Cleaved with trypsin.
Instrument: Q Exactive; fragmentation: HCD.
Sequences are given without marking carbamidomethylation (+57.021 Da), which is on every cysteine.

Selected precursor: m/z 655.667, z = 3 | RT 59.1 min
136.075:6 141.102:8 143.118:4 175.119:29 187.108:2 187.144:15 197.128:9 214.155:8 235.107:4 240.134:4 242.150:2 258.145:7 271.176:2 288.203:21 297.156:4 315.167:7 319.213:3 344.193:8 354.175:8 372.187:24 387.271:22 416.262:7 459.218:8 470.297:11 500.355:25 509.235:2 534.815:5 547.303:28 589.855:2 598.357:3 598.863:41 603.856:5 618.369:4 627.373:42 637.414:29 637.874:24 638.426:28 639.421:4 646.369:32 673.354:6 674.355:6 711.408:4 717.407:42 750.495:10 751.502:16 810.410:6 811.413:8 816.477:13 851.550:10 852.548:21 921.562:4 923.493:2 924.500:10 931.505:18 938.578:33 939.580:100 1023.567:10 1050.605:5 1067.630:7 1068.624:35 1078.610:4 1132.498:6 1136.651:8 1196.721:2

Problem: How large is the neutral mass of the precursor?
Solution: By the relation M = (m/z − 1.00728) × 3, M is 1963.979 Da.

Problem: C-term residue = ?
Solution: That is arginine (R).

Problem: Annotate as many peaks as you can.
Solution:
y1: 175.119
y2: 288.203
y3: 416.262
y4: 547.303
y5: 646.369
y6: 717.407
y7: 816.477
y8: 931.505
y11^2: 674.355
b2: 242.150
y2-NH3: 271.176
b8-NH3^2: 509.235
b9-NH3: 1132.498
a2: 214.155

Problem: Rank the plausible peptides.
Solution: QLDFNSSK[+114.0429]DVAVMQLR
Reliability: 99%

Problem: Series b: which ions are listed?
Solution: b2.

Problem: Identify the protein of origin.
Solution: Coatomer subunit alpha (Copa, Q8CIE6), residues 343 to 358.

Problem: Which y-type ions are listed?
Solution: y1, y2, y3, y4, y5, y6, y7, y8 and y11.